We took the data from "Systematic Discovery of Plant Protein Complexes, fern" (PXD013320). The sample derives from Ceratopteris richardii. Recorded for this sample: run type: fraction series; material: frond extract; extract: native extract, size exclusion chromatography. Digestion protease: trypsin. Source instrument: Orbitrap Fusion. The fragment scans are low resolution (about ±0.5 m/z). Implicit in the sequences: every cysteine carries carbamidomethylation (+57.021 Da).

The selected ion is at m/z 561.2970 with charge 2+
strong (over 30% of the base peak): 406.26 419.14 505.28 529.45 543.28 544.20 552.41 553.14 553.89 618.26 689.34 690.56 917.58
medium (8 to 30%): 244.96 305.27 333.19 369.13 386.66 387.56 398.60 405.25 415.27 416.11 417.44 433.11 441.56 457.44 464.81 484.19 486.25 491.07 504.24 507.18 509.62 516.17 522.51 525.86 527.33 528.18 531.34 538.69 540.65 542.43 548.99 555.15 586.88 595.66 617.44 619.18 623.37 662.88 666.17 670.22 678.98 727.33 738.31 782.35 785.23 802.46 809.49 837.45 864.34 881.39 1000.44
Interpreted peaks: y3 +SAK (305.27) | y4 +T (406.26) | y5 +V (505.28) | y6 +I (618.26) | y7 +A (689.34) | y8 +I (802.46) | y9 +D (917.58) | b4 (433.11) | b5 +A (504.24) | b5-H2O (486.25) | a4 (405.25) | p-H2O^2 (552.41) | y6 isotope (619.18)
Call: GM(+15.99)DIAIVTSAK (0.99)
Chemical formula: C47H84N12O17S | Theoretical neutral mass: 1120.5798 Da | Matched intensity: 28% | Source protein: Large ribosomal subunit protein uL5c (KP509_16G001900, A0A8T2SZ40) | Protein's organism: Ceratopteris richardii | Measured neutral mass: 1120.579 Da